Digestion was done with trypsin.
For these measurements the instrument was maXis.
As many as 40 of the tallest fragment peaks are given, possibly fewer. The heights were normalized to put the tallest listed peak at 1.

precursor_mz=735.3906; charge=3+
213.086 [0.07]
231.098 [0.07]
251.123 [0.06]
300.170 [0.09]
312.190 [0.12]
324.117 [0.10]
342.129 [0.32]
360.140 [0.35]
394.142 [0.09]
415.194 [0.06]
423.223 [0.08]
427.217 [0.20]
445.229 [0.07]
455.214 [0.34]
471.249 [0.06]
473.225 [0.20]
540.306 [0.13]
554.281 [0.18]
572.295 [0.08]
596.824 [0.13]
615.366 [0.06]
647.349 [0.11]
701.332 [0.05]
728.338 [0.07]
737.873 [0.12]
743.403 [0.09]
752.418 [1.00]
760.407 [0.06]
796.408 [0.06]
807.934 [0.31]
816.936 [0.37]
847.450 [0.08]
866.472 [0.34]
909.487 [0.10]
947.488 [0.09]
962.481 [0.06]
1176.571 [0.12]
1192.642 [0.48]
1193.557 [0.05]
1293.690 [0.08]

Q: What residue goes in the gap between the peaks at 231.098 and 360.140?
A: Gap 129.042: glutamate (E), residue mass 129.043.

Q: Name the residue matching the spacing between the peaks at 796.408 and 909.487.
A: The interval measures 113.079 and matches leucine or isoleucine (L/I), residue mass 113.084.

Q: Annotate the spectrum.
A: {"b2-H2O": 213.086, "b2": 231.098, "internal-PLT": 312.190, "b3-H2O": 342.129, "b3": 360.140, "a4": 445.229, "b4-H2O": 455.214, "b4": 473.225, "b5-H2O": 554.281, "b5": 572.295, "y10++": 596.824, "y11++": 647.349, "b6": 701.332, "y13-H2O++": 743.403, "y13++": 752.418, "y6": 796.408, "y14-H2O++": 807.934, "y14++": 816.936, "y15++": 866.472, "y7": 909.487, "y10": 1192.642, "y11": 1293.690}

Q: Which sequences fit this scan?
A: ETEIVEPLTPSVLQNLEHR
Probability correct: 99%

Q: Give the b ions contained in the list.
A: b2, b3, b4, b5 and b6.